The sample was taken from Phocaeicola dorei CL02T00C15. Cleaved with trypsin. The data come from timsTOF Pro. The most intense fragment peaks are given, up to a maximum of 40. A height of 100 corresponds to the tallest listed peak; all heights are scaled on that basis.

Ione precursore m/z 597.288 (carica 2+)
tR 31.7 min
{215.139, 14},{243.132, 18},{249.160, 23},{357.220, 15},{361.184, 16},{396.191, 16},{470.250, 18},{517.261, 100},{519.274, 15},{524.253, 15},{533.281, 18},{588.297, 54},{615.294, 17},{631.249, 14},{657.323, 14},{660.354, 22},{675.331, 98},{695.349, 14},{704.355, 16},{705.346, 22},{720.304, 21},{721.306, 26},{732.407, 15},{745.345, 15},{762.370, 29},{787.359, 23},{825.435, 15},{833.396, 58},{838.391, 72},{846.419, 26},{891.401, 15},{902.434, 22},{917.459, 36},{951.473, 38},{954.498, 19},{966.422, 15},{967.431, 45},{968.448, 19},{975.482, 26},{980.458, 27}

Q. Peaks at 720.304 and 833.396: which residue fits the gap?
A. The separation is 113.092, consistent with leucine or isoleucine (L/I) at residue mass 113.084.

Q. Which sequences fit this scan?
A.
1) AAAFLKEDEEA - firm, 99%

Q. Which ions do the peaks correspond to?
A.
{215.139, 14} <unassigned>,{243.132, 18} <unassigned>,{249.160, 23} <unassigned>,{357.220, 15} <unassigned>,{361.184, 16} <b4>,{396.191, 16} <unassigned>,{470.250, 18} <unassigned>,{517.261, 100} <unassigned>,{519.274, 15} <unassigned>,{524.253, 15} <unassigned>,{533.281, 18} <unassigned>,{588.297, 54} <unassigned>,{615.294, 17} <unassigned>,{631.249, 14} <unassigned>,{657.323, 14} <unassigned>,{660.354, 22} <unassigned>,{675.331, 98} <unassigned>,{695.349, 14} <unassigned>,{704.355, 16} <unassigned>,{705.346, 22} <unassigned>,{720.304, 21} <y6>,{721.306, 26} <unassigned>,{732.407, 15} <unassigned>,{745.345, 15} <unassigned>,{762.370, 29} <unassigned>,{787.359, 23} <unassigned>,{825.435, 15} <unassigned>,{833.396, 58} <y7>,{838.391, 72} <unassigned>,{846.419, 26} <b8>,{891.401, 15} <unassigned>,{902.434, 22} <unassigned>,{917.459, 36} <unassigned>,{951.473, 38} <unassigned>,{954.498, 19} <unassigned>,{966.422, 15} <unassigned>,{967.431, 45} <unassigned>,{968.448, 19} <unassigned>,{975.482, 26} <b9>,{980.458, 27} <y8>

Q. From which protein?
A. Small ribosomal subunit protein uS2 (rpsB, A0A5C6KY03), residues 269 to 279.

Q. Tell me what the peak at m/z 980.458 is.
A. At m/z 980.458 the ion is y8, which denotes the last 8 residues (FLKEDEEA), charge 1+.

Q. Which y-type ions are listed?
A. y6, y7 and y8.

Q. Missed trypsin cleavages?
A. The chain stayed uncut after K6, which makes 1.